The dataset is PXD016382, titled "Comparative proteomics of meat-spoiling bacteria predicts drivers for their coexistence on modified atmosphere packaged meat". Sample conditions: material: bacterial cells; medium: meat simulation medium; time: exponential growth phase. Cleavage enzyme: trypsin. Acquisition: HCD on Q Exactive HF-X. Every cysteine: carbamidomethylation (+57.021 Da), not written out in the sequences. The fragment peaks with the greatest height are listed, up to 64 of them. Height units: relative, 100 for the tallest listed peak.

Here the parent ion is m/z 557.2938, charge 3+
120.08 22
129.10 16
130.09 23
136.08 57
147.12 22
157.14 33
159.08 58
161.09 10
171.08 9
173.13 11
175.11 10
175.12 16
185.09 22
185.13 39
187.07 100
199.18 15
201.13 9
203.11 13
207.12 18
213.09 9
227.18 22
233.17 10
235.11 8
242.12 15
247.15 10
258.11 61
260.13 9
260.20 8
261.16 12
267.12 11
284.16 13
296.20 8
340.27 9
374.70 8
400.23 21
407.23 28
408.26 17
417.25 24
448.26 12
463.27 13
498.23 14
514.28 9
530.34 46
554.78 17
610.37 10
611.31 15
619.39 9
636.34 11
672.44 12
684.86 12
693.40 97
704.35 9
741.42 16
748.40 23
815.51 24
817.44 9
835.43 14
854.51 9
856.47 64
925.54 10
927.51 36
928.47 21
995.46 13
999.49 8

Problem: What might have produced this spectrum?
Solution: TTVFLLCSPHNPAGR (confidence 99%)

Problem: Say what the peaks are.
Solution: imm. F 120.08 | a2 175.11 | y1 175.12 | b2-H2O 185.09 | b2 203.11 | b3-H2O 284.16 | y7(2+) 374.70 | y4 400.23 | y9(2+) 498.23 | y5 514.28 | y10(2+) 554.78 | y11(2+) 611.31 | y12(2+) 684.86 | y7 748.40 | b7-H2O 817.44 | y8 835.43 | y9 995.46

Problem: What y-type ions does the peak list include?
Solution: y1, y4, y5, y7, y8, y9, y10, y11 and y12.

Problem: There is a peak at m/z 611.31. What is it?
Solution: The ion observed at m/z 611.31 is y11(2+). It represents the last 11 residues (LLCSPHNPAGR), charge 2+.